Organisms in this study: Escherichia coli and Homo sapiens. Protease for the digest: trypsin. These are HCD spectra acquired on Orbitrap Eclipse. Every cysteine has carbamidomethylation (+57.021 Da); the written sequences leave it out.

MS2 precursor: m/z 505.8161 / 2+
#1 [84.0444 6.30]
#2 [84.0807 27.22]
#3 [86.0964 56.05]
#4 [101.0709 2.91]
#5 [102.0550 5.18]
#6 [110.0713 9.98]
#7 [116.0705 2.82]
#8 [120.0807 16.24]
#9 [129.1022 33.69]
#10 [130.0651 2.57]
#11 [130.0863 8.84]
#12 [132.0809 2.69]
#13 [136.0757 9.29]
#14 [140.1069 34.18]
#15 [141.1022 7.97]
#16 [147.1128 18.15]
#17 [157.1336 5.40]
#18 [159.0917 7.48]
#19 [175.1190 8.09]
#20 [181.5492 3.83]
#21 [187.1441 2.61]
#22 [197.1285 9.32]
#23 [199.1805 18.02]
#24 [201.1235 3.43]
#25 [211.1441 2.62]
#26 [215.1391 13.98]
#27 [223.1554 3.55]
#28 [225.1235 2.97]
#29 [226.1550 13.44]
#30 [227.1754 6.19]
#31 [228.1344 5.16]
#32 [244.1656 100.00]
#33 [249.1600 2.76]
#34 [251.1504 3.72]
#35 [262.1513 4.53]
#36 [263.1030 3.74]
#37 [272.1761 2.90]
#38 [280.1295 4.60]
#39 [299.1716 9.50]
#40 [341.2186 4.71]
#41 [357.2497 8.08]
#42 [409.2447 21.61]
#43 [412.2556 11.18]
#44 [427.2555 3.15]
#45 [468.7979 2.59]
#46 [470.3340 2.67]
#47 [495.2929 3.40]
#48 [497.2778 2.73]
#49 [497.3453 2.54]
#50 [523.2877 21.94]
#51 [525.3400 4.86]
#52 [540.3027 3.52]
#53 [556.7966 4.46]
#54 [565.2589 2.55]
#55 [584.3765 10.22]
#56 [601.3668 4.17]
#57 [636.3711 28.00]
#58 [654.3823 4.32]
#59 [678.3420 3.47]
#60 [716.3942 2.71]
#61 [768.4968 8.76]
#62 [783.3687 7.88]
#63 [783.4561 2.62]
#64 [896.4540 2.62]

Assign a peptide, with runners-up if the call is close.
ELK[+56.0262]NLIPK - 0.90

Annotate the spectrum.
ion	m/z
y_1	147.1128
y_2	244.1656
y_3	357.2497
y_4	470.3340
y_5	584.3765
y_6	768.4968
b_3	427.2555
b_5	654.3823
y_1-H2O	129.1022
y_1-NH3	130.0863
y_2-H2O	226.1550
b_2-H2O	225.1235
b_3-H2O	409.2447
b_4-H2O	523.2877
b_5-H2O	636.3711
a_1	102.0550
a_2	215.1391
LI-CO internal	199.1805
IP internal	211.1441
LI internal	227.1754
NL internal	228.1344
K[+56.0262]N internal	299.1716
NLI internal	341.2186
LK[+56.0262]N internal	412.2556
LK[+56.0262]NL internal	525.3400
imm. E-H2O	84.0444
imm. K-NH3	84.0807
imm. L/I	86.0964

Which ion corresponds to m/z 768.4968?
The peak at m/z 768.4968 belongs to y_6, i.e. the last 6 residues (KNLIPK), charge 1+.

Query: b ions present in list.
b3 and b5.

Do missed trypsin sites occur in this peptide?
Count: 0.